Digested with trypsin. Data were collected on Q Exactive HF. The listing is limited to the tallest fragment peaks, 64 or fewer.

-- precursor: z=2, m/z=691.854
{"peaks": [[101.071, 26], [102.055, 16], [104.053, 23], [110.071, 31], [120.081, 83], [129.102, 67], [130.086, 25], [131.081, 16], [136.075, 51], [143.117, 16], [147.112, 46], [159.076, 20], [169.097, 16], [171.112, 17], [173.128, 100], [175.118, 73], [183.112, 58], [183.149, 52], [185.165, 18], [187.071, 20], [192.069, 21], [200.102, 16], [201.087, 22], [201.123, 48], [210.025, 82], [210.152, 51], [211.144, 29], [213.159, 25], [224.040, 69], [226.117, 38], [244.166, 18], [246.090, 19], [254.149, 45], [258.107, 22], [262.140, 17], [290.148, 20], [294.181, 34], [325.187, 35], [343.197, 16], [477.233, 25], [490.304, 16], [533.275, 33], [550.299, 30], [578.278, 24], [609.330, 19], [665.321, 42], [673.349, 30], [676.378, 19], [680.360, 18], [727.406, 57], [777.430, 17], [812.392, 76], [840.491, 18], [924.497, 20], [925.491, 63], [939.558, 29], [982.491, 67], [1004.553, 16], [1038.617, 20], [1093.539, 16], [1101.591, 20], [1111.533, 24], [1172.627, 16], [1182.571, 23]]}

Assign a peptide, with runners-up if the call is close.
LSAEGLFDQQFK
Assignment confidence: almost certain
Also possible: none

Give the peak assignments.
173.13 (a2), 120.08 (imm(F)), 812.39 (y6), 129.10 (y1-H2O), 982.49 (y8), 925.49 (y7), 183.11 (b2-H2O), 201.12 (b2), 147.11 (y1), 254.15 (b3-H2O), 665.32 (y5), 294.18 (y2), 533.28 (y4-NH3), 550.30 (y4), 101.07 (imm(Q)), 130.09 (y1-NH3), 1111.53 (y9), 1182.57 (y10), 258.11 (AEG internal), 244.17 (a3), 102.06 (imm(E)), 1093.54 (y9-H2O)
Probable co-eluting peptide: GVSVVVLPGDVALR/2 at m/z 690.92, with 175.12 (y1), 343.20 (b4), 727.41 (y7), 840.49 (y8), 939.56 (y9)